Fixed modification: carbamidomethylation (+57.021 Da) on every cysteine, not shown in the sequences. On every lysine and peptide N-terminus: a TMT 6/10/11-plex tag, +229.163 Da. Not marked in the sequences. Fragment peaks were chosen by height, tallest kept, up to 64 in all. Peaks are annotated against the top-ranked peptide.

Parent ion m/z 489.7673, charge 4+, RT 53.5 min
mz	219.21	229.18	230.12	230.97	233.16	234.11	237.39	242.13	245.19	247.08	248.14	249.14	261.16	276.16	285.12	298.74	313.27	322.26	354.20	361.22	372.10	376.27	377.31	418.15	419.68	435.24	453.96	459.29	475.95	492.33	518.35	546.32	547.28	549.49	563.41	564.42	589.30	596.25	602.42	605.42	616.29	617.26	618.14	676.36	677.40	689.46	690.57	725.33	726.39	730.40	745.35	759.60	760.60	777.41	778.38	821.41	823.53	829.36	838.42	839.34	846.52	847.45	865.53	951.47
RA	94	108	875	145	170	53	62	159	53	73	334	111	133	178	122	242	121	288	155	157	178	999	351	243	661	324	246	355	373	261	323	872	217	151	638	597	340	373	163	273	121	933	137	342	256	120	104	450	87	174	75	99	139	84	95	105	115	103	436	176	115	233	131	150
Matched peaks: 230.12 is y3^2+, 298.74 is y4^2+, 322.26 is y2, 361.22 is b1, 418.15 is b2, 419.68 is y6^2+, 459.29 is y3, 518.35 is a3, 546.32 is b3, 547.28 is b3 isotope, 596.25 is y4, 616.29 is b9^2+, 617.26 is b4, 618.14 is b4 isotope, 725.33 is y5, 726.39 is y5 isotope, 730.40 is b5, 821.41 is y6-NH3, 838.42 is y6, 839.34 is y6 isotope, 951.47 is y7
Best match: MGQALQFILEHHFR, high
PTMs: only the fixed ones
Formula: C87[13C]4H139N24[15N]O21S
Monoisotopic mass: 1955.0403 Da
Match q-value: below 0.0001
Protein: Collagen alpha-4(VI) chain (Col6a4, A2AX52)
Protein positions: 111-124
Observed mass: 1955.040 Da
Residues whose order the peaks leave open: Q6-F7, F13-R14

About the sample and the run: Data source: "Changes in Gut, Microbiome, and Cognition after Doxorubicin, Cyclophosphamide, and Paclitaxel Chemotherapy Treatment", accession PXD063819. The biological source of the sample is Mus musculus. The proteins were cleaved with trypsin. These spectra were measured on Orbitrap Eclipse. Fragment masses are of low resolution, good to about 0.5 m/z.